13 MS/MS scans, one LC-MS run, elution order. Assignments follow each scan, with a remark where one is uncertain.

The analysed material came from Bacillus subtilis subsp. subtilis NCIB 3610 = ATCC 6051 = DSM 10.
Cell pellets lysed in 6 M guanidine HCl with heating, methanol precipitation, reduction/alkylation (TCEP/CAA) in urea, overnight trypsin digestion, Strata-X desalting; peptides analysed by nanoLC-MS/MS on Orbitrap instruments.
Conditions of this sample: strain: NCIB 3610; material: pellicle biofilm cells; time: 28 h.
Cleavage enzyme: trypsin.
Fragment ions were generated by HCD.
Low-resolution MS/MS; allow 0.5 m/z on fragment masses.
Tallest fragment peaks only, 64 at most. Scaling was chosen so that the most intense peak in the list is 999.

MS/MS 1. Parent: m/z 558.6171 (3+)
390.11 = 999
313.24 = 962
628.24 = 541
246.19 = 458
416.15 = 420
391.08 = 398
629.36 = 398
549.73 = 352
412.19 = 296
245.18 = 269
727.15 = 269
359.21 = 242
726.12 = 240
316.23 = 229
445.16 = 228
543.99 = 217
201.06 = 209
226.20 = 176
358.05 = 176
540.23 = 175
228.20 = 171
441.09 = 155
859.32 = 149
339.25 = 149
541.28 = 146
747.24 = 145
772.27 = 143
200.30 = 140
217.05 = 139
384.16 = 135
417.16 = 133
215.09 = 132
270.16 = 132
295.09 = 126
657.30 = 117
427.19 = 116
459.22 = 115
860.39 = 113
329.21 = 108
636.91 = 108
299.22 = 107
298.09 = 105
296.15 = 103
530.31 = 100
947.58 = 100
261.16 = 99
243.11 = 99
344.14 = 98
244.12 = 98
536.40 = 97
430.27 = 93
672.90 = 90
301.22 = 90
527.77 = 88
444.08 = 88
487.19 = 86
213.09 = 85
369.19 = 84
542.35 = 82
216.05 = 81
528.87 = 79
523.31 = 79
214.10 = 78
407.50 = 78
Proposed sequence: ENSASVNLSN[+0.9840]LKPGDK - very high
Precursor error: +1.6 ppm | Backbone bonds with an ion: 5 of 15
Fragment annotation: 416.15 y_4, 657.30 y_6, 772.27 y_7, 859.32 y_8, 430.27 y_8^2+, 636.91 y_12^2+, 543.99 y_10^2+ or y_5, 417.16 y_4 13C

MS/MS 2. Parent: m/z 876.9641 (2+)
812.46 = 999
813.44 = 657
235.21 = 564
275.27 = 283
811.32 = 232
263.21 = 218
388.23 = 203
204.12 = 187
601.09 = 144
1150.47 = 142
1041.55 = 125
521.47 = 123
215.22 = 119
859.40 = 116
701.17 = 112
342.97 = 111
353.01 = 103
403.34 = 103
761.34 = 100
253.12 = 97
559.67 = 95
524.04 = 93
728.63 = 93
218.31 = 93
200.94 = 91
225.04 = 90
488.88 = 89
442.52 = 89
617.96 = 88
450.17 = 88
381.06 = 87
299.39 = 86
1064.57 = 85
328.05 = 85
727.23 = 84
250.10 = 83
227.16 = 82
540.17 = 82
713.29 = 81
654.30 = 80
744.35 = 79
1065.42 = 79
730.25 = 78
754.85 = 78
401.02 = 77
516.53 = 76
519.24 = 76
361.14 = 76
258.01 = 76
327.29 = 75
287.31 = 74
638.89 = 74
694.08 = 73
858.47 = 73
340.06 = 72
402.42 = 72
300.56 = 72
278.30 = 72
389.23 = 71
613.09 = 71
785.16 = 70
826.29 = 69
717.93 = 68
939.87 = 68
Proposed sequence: VYYNGDIK[+70.0419]ENVLAGK - high
Precursor error: +2.4 ppm | Backbone bonds with an ion: 7 of 14
Fragment annotation: 204.12 y_2, 275.27 y_3, 388.23 y_4, 730.25 y_7, 1041.55 y_9, 521.47 y_9^2+, 263.21 b_2, 540.17 b_4, 258.01 y_3-NH3, 713.29 y_7-NH3, 694.08 b_6-H2O, 235.21 a_2, 389.23 y_4 13C

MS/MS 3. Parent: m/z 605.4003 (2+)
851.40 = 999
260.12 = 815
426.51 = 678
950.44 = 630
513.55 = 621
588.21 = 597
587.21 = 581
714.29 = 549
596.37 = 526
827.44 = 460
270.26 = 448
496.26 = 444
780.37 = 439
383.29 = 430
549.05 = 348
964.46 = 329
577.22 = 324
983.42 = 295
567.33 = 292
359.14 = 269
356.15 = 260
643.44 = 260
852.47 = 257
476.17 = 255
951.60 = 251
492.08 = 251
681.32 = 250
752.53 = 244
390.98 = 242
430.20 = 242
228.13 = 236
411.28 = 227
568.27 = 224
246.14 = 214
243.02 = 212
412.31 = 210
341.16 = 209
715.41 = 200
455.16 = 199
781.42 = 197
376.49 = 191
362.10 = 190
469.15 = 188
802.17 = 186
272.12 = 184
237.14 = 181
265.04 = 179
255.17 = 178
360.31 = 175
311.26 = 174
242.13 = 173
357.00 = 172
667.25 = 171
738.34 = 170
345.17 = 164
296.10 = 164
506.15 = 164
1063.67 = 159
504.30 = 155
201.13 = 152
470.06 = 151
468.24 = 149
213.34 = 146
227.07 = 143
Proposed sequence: LAK[+70.0419]LAGGVAVIK - high
Precursor error: +0.3 ppm | Backbone bonds with an ion: 10 of 11
Fragment annotation: 260.12 y_2, 359.14 y_3, 430.20 y_4, 643.44 y_7, 714.29 y_8, 827.44 y_9, 513.55 y_10^2+, 549.05 y_11^2+, 383.29 b_3, 496.26 b_4, 567.33 b_5, 681.32 b_7, 780.37 b_8, 851.40 b_9, 950.44 b_10, 1063.67 b_11, 242.13 y_2-H2O, 468.24 a_4, 341.16 y_3-H2O or b_7^2+, 596.37 p-H2O^2+, 715.41 y_8 13C, 781.42 b_8 13C, 852.47 b_9 13C, 951.60 b_10 13C

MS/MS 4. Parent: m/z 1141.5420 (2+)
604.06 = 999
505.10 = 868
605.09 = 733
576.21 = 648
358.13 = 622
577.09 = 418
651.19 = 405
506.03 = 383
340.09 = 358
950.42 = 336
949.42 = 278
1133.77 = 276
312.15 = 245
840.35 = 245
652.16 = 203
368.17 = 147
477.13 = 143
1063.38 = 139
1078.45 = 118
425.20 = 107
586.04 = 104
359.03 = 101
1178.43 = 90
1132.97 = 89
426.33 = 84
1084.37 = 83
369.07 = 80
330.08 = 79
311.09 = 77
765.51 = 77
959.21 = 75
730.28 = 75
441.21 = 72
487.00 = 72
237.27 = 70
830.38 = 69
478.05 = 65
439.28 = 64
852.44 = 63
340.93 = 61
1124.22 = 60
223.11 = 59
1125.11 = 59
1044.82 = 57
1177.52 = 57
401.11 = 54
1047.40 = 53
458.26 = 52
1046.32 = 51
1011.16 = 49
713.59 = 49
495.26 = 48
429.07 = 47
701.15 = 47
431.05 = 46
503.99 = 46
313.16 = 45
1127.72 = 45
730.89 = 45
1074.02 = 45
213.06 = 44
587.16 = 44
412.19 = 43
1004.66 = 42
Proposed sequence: HGYFVPQ[+0.9840]QFNNPSNPEIHR - low / HGYFVPQQFN[+0.9840]NPSNPEIHR - very low / HGYFVPQQ[+0.9840]FNNPSNPEIHR - very low
Fragment annotation (best match): 312.15 y_2, 425.20 y_3, 651.19 y_5, 765.51 y_6, 852.44 y_7, 949.42 y_8, 1063.38 y_9, 1177.52 y_10, 840.35 y_14^2+, 358.13 b_3, 505.10 b_4, 604.06 b_5, 701.15 b_6, 830.38 b_7, 340.09 b_3-H2O, 487.00 b_4-H2O, 586.04 b_5-H2O, 330.08 a_3, 477.13 a_4, 576.21 a_5, 359.03 b_3 13C, 506.03 b_4 13C, 587.16 b_5-H2O 13C, 652.16 y_5 13C

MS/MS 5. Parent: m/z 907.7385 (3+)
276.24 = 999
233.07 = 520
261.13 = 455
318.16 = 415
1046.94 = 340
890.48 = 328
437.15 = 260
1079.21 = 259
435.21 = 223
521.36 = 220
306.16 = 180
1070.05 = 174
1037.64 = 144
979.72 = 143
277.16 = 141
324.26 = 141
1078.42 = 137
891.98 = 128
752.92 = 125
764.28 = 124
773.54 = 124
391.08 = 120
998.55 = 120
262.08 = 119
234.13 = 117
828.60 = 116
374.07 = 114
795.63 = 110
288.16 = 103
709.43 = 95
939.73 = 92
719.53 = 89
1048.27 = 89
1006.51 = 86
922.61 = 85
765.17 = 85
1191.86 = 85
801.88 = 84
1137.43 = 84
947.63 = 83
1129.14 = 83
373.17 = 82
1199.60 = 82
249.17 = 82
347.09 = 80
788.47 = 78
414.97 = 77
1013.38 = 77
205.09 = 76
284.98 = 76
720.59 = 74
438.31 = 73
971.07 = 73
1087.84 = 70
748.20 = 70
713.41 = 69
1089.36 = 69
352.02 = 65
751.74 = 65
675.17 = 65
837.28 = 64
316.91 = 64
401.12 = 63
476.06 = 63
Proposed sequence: IFGFTPTNGM[+15.9949]HN[+0.9840]IHMNQGNAMDTR - moderate / IFGFTPTNGMHN[+0.9840]IHM[+15.9949]NQGNAMDTR - very low / IFGFTPTNGMHNIHM[+15.9949]N[+0.9840]QGNAMDTR - very low
Fragment annotation (best match): 276.24 y_2, 391.08 y_3, 1006.51 y_9, 1137.43 y_10, 751.74 y_13^2+, 922.61 y_16^2+, 1078.42 y_19^2+, 719.53 y_19^3+, 1129.14 y_20^2+, 261.13 b_2, 318.16 b_3, 373.17 y_3-H2O, 233.07 a_2, 764.28 y_7 or b_7, 979.72 b_17^2+ or y_17^2+

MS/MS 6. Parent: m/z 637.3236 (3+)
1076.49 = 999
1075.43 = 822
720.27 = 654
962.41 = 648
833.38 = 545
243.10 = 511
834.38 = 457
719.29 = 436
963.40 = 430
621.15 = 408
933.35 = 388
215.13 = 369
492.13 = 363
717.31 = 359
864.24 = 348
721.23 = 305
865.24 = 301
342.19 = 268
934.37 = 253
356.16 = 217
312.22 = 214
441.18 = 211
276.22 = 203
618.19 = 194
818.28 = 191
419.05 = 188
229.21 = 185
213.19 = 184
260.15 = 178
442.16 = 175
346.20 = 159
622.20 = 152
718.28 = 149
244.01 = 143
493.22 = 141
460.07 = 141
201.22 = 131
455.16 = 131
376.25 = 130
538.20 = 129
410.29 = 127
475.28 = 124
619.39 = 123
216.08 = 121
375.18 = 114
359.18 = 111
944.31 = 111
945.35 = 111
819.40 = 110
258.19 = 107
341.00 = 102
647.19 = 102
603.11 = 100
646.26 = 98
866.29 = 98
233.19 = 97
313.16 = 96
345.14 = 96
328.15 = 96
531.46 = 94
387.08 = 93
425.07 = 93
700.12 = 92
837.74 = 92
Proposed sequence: AFK[+70.0419]NGEFIDVTNEDLK - moderate
Fragment annotation: 260.15 y_2, 375.18 y_3, 618.19 y_5, 719.29 y_6, 818.28 y_7, 933.35 y_8, 717.31 b_6, 359.18 b_6^2+, 864.24 b_7, 647.19 b_11^2+, 243.10 y_2-NH3, 718.28 b_6 13C, 819.40 y_7 13C, 934.37 y_8 13C

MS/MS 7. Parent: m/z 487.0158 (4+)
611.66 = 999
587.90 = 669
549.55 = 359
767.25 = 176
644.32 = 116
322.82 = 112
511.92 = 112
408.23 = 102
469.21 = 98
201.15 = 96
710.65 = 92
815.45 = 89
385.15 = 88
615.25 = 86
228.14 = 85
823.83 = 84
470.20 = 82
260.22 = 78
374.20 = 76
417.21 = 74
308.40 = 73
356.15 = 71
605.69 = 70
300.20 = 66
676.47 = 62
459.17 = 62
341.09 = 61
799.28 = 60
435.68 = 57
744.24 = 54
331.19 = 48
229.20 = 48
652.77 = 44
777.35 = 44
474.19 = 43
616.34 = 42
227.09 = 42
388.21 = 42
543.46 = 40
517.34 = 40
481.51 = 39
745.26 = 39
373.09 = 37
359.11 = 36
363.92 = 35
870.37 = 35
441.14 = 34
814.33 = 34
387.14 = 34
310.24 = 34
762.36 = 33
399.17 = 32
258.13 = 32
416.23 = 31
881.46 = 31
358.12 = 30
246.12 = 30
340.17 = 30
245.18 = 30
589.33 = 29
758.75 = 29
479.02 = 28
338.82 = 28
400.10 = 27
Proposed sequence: IADLLDRDAFAEK[+70.0419]LER - low
Fragment annotation: 417.21 y_3, 615.25 y_4, 815.45 y_6, 408.23 y_6^2+, 517.34 y_8^2+, 710.65 y_11^2+, 767.25 y_12^2+, 511.92 y_12^3+, 823.83 y_13^2+, 549.55 y_13^3+, 587.90 y_14^3+, 611.66 y_15^3+, 300.20 b_3, 385.15 a_4, 644.32 y_10-NH3^2+ or y_10-H2O^2+, 616.34 y_4 13C

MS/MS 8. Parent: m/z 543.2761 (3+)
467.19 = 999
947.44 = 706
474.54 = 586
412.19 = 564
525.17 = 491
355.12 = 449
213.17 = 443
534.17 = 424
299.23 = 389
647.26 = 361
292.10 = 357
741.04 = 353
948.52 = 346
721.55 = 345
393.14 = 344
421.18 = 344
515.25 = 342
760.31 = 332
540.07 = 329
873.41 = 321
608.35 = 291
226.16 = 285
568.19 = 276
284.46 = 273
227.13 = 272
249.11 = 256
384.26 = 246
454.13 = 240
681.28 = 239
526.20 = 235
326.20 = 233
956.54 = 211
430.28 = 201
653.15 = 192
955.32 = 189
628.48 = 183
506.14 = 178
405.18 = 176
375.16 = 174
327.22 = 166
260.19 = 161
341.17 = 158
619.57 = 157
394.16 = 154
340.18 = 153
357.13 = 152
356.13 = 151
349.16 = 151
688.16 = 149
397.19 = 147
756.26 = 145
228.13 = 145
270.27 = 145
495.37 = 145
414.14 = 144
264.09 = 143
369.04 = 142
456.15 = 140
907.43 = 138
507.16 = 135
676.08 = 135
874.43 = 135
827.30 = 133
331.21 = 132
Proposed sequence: FED[-18.0106]GHLPEIYNAIK - moderate / FE[-18.0106]DGHLPEIYNAIK - very low
Fragment annotation (best match): 260.19 y_2, 331.21 y_3, 608.35 y_5, 721.55 y_6, 947.44 y_8, 474.54 y_8^2+, 741.04 y_13^2+, 568.19 b_5, 681.28 b_6, 341.17 b_6^2+, 907.43 b_8, 454.13 b_8^2+, 249.11 a_2, 948.52 y_8 13C

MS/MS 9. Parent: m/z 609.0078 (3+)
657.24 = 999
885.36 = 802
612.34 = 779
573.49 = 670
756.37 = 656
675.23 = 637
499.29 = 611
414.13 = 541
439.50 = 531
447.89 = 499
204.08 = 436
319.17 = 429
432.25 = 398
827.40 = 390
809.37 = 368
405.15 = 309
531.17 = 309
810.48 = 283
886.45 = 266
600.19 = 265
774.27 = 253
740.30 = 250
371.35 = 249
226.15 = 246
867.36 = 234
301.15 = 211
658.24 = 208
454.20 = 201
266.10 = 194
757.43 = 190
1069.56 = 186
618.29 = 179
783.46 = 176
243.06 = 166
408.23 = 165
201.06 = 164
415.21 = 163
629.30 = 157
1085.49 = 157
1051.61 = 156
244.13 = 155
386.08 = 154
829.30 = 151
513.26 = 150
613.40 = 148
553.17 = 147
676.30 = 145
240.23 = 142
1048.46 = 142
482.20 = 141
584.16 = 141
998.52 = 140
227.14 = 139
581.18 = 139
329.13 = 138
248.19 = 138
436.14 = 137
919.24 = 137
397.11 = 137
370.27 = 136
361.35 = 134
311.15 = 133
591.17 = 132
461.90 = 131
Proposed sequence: unidentified

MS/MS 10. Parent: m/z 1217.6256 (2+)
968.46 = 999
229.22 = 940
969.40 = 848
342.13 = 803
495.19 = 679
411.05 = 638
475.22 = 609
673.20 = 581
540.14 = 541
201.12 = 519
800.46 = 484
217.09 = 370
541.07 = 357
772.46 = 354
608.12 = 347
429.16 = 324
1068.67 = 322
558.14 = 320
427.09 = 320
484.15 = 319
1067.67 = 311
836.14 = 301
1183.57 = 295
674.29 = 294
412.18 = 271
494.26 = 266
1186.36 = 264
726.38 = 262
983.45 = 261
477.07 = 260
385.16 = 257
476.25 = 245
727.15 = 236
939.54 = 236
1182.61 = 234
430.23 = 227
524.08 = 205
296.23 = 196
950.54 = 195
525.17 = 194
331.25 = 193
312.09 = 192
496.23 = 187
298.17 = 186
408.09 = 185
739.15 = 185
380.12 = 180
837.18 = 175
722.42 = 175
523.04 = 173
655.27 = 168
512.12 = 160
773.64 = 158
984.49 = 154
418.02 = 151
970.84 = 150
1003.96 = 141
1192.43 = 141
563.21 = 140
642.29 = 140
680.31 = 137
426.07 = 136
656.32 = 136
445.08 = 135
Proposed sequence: DLLSEYDFPGDDVPVVK[+70.0419]GSALK - high
Precursor error: +2.1 ppm | Backbone bonds with an ion: 14 of 21
Fragment annotation: 331.25 y_3, 418.02 y_4, 475.22 y_5, 673.20 y_6, 772.46 y_7, 968.46 y_9, 1067.67 y_10, 1182.61 y_11, 726.38 y_14^2+, 229.22 b_2, 342.13 b_3, 429.16 b_4, 558.14 b_5, 836.14 b_7, 983.45 b_8, 655.27 y_6-H2O, 950.54 y_9-H2O, 411.05 b_4-H2O, 540.14 b_5-H2O, 201.12 a_2, 476.25 y_5 13C, 674.29 y_6 13C, 773.64 y_7 13C, 837.18 b_7 13C, 984.49 b_8 13C

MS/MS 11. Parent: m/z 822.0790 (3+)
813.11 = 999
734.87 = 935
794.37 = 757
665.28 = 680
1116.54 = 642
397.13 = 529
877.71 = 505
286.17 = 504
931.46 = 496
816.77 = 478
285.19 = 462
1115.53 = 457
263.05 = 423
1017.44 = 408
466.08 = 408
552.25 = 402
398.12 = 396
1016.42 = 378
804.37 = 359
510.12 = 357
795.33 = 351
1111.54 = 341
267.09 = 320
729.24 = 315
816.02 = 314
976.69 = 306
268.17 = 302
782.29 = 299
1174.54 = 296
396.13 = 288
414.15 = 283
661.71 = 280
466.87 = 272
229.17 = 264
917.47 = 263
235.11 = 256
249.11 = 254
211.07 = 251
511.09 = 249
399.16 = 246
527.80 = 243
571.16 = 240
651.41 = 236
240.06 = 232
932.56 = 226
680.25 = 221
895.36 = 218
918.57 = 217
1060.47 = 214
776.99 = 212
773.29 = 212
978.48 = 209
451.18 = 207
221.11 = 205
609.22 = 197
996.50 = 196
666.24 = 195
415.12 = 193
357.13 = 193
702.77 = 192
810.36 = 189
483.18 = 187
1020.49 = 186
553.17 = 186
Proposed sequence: FDYSK[+70.0419]ALTFFNEHELTYLR - moderate
Fragment annotation: 451.18 y_3, 552.25 y_4, 665.28 y_5, 794.37 y_6, 931.46 y_7, 1060.47 y_8, 1174.54 y_9, 661.71 y_10^2+, 734.87 y_11^2+, 877.71 y_14^2+, 976.69 y_15^2+, 651.41 y_15^3+, 1020.49 y_16^2+, 773.29 y_18^3+, 263.05 b_2, 782.29 b_6, 895.36 b_7, 996.50 b_8, 702.77 b_11^2+, 978.48 b_8-H2O, 235.11 a_2, 816.02 p-H2O^3+, 553.17 y_4 13C, 666.24 y_5 13C, 795.33 y_6 13C, 932.56 y_7 13C

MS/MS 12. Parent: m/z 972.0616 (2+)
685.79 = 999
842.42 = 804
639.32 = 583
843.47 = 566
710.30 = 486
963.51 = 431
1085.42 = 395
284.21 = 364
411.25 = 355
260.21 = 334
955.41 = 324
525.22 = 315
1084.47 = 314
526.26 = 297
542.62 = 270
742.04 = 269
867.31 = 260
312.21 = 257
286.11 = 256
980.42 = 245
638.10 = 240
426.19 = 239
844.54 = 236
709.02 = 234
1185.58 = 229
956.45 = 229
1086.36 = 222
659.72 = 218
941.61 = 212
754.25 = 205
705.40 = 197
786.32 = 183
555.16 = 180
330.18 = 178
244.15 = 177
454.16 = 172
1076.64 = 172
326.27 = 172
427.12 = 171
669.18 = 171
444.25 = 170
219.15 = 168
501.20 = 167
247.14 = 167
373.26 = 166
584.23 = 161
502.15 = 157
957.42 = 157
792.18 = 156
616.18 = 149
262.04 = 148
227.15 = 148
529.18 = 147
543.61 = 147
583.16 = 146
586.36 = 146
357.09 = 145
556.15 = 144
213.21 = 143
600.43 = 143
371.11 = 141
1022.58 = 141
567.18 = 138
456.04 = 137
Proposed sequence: K[+70.0419]IVLDDLIEEGFGALIK - high
Precursor error: +3.1 ppm | Backbone bonds with an ion: 12 of 16
Fragment annotation: 260.21 y_2, 373.26 y_3, 444.25 y_4, 501.20 y_5, 705.40 y_7, 963.51 y_9, 1076.64 y_10, 710.30 y_13^2+, 312.21 b_2, 411.25 b_3, 639.32 b_5, 754.25 b_6, 980.42 b_8, 842.42 b_15^2+, 426.19 y_4-H2O, 284.21 a_2

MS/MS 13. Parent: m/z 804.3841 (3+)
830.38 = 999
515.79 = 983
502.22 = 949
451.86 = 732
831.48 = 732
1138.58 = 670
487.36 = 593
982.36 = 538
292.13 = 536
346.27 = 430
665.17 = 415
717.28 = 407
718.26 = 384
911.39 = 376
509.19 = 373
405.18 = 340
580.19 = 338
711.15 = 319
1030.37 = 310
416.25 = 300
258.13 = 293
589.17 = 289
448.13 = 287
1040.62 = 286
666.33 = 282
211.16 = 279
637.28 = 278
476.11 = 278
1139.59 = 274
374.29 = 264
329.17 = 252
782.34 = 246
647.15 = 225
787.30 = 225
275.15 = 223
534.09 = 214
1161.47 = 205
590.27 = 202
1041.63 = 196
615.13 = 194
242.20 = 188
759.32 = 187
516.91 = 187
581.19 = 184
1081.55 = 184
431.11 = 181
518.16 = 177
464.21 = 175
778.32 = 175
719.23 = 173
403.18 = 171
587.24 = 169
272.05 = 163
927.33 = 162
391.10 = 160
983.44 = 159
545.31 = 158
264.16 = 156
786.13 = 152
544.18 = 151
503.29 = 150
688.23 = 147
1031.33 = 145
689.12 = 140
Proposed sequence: no confident match